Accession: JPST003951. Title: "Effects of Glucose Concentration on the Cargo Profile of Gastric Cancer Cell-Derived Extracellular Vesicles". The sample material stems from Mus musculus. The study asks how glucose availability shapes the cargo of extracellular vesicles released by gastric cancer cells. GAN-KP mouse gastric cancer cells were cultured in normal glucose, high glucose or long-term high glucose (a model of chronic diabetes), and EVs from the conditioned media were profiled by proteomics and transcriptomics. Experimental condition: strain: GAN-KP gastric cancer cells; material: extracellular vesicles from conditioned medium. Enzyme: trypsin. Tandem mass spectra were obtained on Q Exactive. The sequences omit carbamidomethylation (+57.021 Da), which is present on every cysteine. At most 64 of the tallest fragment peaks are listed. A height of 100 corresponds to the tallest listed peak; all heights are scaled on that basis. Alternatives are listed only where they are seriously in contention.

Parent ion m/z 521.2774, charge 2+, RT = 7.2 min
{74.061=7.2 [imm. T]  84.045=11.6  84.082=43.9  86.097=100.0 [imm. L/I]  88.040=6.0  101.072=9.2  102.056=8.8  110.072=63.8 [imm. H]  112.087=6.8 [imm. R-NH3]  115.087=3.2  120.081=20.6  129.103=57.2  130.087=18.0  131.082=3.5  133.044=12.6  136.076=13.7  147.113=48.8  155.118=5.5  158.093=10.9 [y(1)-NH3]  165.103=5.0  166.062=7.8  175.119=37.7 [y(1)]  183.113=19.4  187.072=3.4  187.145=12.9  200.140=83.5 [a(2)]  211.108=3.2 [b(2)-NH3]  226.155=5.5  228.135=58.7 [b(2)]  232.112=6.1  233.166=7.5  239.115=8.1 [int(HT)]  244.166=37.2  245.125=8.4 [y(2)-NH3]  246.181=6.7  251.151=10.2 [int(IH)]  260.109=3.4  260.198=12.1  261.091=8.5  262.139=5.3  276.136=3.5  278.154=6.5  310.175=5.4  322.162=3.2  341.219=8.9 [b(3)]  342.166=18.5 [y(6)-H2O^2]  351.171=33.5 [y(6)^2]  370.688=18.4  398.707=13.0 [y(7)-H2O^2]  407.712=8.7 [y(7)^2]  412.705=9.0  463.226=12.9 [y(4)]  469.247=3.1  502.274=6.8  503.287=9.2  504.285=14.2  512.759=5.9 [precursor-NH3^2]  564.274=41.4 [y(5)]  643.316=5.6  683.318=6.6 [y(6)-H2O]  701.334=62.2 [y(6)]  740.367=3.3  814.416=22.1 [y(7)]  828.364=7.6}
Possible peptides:
1) NLIHTSNSR (99%)
Modifications: none; Precursor error: +3.8 ppm; Protein: Basement membrane-specific heparan sulfate proteoglycan core protein (Hspg2, Q05793); Precursor neutral mass: 1040.540 Da; Order not shown by the fragments: N1-L2, S6-S8